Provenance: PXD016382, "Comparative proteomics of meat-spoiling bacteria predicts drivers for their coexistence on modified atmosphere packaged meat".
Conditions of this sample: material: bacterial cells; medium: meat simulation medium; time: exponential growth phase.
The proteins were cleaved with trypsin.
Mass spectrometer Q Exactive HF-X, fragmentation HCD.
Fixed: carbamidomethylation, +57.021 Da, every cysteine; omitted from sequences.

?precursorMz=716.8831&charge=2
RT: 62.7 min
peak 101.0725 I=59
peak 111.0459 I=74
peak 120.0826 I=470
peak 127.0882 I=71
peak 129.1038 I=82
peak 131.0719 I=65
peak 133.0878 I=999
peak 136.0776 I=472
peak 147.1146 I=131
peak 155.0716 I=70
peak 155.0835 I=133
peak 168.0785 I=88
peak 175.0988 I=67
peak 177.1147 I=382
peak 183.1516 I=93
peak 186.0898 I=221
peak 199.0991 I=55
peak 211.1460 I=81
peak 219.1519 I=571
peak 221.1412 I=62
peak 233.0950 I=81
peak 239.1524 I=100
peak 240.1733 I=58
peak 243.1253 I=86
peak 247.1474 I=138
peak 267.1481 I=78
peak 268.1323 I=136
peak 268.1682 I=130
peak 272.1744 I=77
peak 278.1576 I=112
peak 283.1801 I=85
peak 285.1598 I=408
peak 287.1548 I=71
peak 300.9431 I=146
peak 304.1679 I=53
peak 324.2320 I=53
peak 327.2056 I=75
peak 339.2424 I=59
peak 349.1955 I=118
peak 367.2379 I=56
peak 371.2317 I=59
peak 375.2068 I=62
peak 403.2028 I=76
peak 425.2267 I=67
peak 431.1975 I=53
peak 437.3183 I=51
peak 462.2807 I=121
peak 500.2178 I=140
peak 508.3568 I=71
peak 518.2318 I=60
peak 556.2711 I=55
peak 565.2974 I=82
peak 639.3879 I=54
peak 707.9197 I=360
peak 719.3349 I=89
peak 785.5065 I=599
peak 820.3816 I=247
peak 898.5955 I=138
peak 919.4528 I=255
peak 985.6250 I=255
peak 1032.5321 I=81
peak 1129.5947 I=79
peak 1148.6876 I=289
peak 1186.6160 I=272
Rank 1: FVGPIVTYMFMK 0.99
Theoretical neutral mass: 1431.7295 Da | Backbone bonds with an ion: 10 of 11 | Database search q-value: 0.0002 | Source protein: DNA-3-methyladenine glycosylase I (RAK27_14895, A0AAW9JWG4) | Position in protein: 153-164 | Protein's organism: Carnobacterium maltaromaticum | Precursor neutral mass: 1431.752 Da | Order taken from the database: F1-V2
Matched peaks: 120.0826 = immonium F, 129.1038 = y1-H2O, 136.0776 = immonium Y, 147.1146 = y1, 219.1519 = a2, 247.1474 = b2, 268.1682 = GPI internal, 278.1576 = y2, 304.1679 = b3, 367.2379 = VGPI internal, 425.2267 = y3, 556.2711 = y4, 565.2974 = y9++, 719.3349 = y5, 820.3816 = y6, 919.4528 = y7, 1032.5321 = y8, 1129.5947 = y9, 1186.6160 = y10
Likely interfering peptide: QGVYSLPLILAMK, charge 2, m/z 716.92; its peaks: 186.0898 = b2, 285.1598 = b3, 349.1955 = y3, 462.2807 = y4, 785.5065 = y7, 898.5955 = y8, 985.6250 = y9, 1148.6876 = y10